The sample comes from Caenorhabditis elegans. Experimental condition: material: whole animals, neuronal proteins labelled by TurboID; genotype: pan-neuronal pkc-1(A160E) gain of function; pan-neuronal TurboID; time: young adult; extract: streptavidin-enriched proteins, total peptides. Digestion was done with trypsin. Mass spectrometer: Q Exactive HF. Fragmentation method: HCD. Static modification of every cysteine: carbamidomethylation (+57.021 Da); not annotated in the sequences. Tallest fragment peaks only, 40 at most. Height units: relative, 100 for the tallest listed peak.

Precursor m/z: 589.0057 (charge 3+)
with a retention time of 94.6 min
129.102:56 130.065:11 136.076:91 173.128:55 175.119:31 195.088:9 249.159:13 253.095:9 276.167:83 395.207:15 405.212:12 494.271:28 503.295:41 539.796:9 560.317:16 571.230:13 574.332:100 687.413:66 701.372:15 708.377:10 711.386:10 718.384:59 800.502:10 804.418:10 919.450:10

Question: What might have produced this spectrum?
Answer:
#1 SLGHVVDKELIASQLR [very strong, 99%]

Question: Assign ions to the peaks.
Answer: 574.33 y5, 687.41 y6, 173.13 a2, 503.30 y4, 175.12 y1, 494.27 b5, 395.21 b4, 800.50 y7, 708.38 b7, 195.09 GH internal, 539.80 b10 2+

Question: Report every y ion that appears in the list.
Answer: y1, y4, y5, y6 and y7.

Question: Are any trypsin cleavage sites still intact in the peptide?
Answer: Missed cleavages: 1; C-terminal to K8.